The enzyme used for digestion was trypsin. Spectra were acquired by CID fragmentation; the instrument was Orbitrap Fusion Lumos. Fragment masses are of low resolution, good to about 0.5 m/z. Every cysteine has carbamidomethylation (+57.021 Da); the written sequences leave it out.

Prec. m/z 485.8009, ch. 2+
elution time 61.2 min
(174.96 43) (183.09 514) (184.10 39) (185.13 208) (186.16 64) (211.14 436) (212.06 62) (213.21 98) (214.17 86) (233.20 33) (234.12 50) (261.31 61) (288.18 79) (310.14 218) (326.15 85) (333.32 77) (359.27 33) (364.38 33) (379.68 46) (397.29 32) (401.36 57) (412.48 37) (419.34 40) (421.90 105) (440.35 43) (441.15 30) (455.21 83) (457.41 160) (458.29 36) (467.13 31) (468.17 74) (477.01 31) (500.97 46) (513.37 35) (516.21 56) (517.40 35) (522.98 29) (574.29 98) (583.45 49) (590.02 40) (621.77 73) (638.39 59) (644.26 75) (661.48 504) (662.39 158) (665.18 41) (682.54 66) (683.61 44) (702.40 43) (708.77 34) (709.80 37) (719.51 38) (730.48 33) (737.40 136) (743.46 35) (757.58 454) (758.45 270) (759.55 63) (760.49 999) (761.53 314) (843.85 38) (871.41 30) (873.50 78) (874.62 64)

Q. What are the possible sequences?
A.
1. PLVSQLVSK | 0.99

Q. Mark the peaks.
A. y2 234.12 | y3 333.32 | y5 574.29 | y6 661.48 | y7 760.49 | y8 873.50 | b2 211.14 | b3 310.14 | b4 397.29 | b6 638.39 | b7 737.40 | y7-NH3 743.46 | b7-H2O 719.51 | a2 183.09 | y6+i 662.39 | y7+i 761.53

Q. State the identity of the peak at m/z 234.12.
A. m/z: 234.12 | Ion: y2 | Description: the last 2 residues (SK), charge 1+